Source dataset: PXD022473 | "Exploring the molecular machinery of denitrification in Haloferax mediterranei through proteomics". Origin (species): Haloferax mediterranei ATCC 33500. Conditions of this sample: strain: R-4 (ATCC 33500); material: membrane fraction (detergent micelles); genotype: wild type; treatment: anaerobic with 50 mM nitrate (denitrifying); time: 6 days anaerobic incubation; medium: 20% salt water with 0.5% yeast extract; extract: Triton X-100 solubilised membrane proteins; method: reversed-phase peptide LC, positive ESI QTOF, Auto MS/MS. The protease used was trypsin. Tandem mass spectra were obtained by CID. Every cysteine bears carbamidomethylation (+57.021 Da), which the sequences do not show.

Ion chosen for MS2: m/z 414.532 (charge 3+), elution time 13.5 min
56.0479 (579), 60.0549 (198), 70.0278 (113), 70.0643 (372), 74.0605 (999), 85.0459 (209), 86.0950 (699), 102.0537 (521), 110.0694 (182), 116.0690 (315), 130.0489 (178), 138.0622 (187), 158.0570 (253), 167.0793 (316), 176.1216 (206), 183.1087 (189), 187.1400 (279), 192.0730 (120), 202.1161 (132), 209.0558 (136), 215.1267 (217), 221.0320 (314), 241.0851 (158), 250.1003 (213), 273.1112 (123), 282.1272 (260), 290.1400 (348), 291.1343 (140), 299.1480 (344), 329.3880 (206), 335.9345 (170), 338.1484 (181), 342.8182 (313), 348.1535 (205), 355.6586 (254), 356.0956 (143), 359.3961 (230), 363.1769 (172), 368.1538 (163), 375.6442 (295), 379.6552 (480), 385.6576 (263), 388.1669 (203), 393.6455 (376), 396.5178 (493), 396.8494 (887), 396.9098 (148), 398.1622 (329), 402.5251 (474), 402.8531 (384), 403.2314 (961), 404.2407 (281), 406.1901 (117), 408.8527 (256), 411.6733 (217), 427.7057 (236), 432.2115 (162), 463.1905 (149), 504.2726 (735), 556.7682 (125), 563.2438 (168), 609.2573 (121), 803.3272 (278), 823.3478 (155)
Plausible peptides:
1. EVHDQETLDR, probability 0.90
Formula: C50H80N16O21
Share of listed intensity explained: 28%
Bonds covered: 5 of 9
Protein: ATPase involved in flagella biogenesis (HFX_0016, I3R0K0)
Position in protein: 162-171
Taxon: Haloferax mediterranei
Precursor neutral mass: 1240.574 Da
Peak identities:
74.0605: T immonium
86.0950: L/I immonium
102.0537: a1
110.0694: H immonium
202.1161: y3 2+
290.1400: y2
403.2314: y3
408.8527: precursor-NH3 3+
463.1905: b4-H2O
504.2726: y4
556.7682: y9 2+
609.2573: b5